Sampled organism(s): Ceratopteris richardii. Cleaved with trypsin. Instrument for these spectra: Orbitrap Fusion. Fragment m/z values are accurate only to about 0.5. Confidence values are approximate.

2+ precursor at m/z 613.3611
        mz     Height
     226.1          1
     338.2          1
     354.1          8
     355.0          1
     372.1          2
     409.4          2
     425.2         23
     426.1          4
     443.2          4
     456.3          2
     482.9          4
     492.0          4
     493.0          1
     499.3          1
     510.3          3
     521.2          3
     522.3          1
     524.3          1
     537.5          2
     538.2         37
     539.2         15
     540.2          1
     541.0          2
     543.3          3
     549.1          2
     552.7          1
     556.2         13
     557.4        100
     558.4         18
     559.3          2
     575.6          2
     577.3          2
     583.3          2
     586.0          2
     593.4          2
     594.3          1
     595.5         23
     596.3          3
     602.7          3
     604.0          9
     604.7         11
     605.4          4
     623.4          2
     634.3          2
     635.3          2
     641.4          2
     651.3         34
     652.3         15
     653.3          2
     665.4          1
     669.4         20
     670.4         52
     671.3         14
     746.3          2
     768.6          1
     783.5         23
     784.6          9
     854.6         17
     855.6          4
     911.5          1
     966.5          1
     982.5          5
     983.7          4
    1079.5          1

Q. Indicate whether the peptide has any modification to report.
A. No, there is none to report.

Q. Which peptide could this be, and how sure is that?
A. ENQALIPSLLK
Estimated probability: 99%

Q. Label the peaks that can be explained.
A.
354.1	b(3)-H2O
372.1	b(3)
425.2	b(4)-H2O
443.2	b(4)
482.9	y(9)-H2O^2+
492.0	y(9)^2+
538.2	b(5)-H2O
556.2	b(5)
557.4	y(5)
558.4	y(5) 13C
651.3	b(6)-H2O
669.4	b(6)
670.4	y(6)
671.3	y(6) 13C
783.5	y(7)
784.6	y(7) 13C
854.6	y(8)
855.6	y(8) 13C
966.5	b(9)
982.5	y(9)
983.7	y(9) 13C